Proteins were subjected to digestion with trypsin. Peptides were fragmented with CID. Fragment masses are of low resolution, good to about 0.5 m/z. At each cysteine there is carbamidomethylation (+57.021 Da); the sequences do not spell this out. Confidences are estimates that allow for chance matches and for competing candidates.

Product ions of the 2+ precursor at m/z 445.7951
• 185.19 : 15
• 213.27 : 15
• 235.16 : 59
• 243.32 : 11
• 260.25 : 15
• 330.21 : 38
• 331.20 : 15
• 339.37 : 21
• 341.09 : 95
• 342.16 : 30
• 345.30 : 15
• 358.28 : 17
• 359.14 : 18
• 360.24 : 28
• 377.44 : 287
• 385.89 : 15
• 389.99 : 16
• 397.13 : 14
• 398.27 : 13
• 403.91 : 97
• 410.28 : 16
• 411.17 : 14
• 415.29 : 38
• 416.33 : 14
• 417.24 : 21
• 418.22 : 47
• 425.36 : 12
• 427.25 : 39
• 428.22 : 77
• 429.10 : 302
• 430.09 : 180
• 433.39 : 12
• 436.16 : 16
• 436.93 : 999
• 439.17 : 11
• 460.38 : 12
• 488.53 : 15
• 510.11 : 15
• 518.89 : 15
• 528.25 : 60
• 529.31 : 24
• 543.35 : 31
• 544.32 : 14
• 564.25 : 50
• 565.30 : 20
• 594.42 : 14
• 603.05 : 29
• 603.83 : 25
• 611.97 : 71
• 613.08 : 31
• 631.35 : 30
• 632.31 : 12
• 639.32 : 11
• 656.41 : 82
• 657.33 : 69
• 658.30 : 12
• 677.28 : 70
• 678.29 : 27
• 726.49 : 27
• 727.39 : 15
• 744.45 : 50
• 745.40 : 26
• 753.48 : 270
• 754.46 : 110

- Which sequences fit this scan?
  1) HPLIVALK, confident

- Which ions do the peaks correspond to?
  y5+ at 543.35, y6+ at 656.41, y7+ at 753.48, y7++ at 377.44, b2+ at 235.16, b6+ at 631.35, b7+ at 744.45, b3-H2O+ at 330.21, b7-H2O+ at 726.49, precursor-H2O++ at 436.93, y5+ iso1 at 544.32, b6+ iso1 at 632.31, b7-H2O+ iso1 at 727.39, b7+ iso1 at 745.40, y7+ iso1 at 754.46

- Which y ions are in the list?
  y5, y6 and y7.

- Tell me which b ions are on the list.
  b2, b6 and b7.